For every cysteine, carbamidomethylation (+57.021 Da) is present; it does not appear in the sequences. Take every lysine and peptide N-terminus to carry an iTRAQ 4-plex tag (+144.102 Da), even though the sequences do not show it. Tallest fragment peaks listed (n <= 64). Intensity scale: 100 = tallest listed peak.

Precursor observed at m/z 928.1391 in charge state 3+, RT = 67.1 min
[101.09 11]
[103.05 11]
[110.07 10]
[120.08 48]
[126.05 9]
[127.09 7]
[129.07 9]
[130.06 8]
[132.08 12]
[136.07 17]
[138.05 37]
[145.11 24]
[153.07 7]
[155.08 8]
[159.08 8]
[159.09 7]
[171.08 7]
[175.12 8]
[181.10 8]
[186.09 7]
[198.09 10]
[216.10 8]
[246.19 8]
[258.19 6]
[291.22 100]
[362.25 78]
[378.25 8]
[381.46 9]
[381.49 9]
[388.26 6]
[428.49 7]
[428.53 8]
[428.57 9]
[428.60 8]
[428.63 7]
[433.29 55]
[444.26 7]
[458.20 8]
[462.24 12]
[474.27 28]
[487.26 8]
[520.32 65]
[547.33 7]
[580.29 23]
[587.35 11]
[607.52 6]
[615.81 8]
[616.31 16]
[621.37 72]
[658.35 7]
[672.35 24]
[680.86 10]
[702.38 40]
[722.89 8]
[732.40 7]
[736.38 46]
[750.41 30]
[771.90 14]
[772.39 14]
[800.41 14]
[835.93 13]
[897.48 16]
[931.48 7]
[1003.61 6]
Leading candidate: LSELDDRADALQAGASQFETSAAK
Confidence in the match: almost certain, 99%
Mods: only the fixed ones | Monoisotopic mass: 2781.4025 Da | Share of listed intensity explained: 70% | Cleavages seen: 19 of 23 | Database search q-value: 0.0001 | Precursor neutral mass: 2781.395 Da
Ion assignments: 291.22 is y1, 362.25 is y2, 433.29 is y3, 520.32 is y4, 621.37 is y5, 750.41 is y6, 897.48 is y7, 258.19 is b1, 474.27 is b3, 587.35 is b4, 702.38 is b5, 487.26 is b7++, 580.29 is b9++, 615.81 is b10++, 672.35 is b11++, 736.38 is b12++, 771.90 is b13++, 800.41 is b14++, 835.93 is b15++, 732.40 is y6-H2O, 129.07 is int AG, 159.08 is int AS, 198.09 is int SQ-H2O, 216.10 is int SQ, 458.20 is int DDRA, 120.08 is imm. F, 145.11 is intact tag, 772.39 is b13++ isotope

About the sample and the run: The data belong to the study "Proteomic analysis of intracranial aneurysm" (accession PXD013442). The sample is from Homo sapiens. Experimental condition: material: brain vessel tissue; groups in itraq mix: control and three intracranial aneurysm subgroups (pooled). Protease: trypsin. Precursors were fragmented using HCD; instrument: LTQ Orbitrap.